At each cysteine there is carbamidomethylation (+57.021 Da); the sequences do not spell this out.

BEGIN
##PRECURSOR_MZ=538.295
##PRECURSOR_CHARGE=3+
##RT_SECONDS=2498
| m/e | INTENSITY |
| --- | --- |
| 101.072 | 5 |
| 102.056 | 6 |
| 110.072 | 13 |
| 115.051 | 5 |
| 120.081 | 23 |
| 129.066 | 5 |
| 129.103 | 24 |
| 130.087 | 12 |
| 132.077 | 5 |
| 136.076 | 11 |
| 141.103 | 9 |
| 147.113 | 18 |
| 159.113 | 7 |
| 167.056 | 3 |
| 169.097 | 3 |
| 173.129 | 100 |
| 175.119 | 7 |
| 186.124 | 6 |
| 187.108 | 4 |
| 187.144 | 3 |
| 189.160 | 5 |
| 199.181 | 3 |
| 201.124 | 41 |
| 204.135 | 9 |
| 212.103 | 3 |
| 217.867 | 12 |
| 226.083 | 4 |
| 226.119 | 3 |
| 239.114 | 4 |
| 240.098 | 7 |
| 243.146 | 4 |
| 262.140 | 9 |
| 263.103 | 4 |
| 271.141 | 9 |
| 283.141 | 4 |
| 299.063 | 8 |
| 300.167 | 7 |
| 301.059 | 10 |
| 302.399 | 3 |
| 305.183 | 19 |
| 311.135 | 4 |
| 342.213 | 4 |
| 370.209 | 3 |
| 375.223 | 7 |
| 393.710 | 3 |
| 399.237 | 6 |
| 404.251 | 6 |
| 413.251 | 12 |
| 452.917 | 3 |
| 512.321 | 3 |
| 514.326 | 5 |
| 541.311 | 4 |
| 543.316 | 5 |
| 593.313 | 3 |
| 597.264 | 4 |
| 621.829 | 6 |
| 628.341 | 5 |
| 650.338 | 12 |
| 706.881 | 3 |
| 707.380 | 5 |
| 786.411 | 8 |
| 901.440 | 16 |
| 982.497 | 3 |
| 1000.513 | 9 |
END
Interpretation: SLIGK(gg)VDGTSHVTGK
ID confidence: confident
Calculated mass: 1611.8580 Da | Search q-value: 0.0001 | Protein's organism: Homo sapiens | Observed mass: 1611.863 Da
Peaks accounted for: 173.129 = a2 | 201.124 = b2 | 129.103 = y1-18 | 305.183 = y3 | 147.113 = y1 | 901.440 = y9 | 110.072 = H immonium | 650.338 = y12(2+) | 130.087 = y1-17 | 413.251 = internal IGK(gg) | 1000.513 = y10 | 204.135 = y2 | 786.411 = y8 | 300.167 = internal GK(gg) | 404.251 = y4 | 186.124 = y2-18 | 399.237 = internal GK(gg)V | 621.829 = y11(2+) | 628.341 = y6 | 541.311 = y5 | 187.108 = y2-17 | 342.213 = internal K(gg)V | 706.881 = y13(2+) | 393.710 = y8(2+) | 512.321 = internal IGK(gg)V | 982.497 = y10-18

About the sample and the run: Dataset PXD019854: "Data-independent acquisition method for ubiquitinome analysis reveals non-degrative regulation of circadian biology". The biological source of the sample is Homo sapiens. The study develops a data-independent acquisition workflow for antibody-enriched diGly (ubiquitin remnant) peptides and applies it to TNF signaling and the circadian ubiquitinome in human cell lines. Recorded for this sample: strain: U2OS; material: cells; treatment: MG132 (proteasome inhibitor); dose: 10 µM; time: 4 h; medium: DMEM with 10% fetal bovine serum; extract: diGly (K-ε-GG) antibody enrichment; fraction: pool P1. Digest: trypsin. The peptide ions were fragmented by HCD; the mass spectrometer was Q Exactive.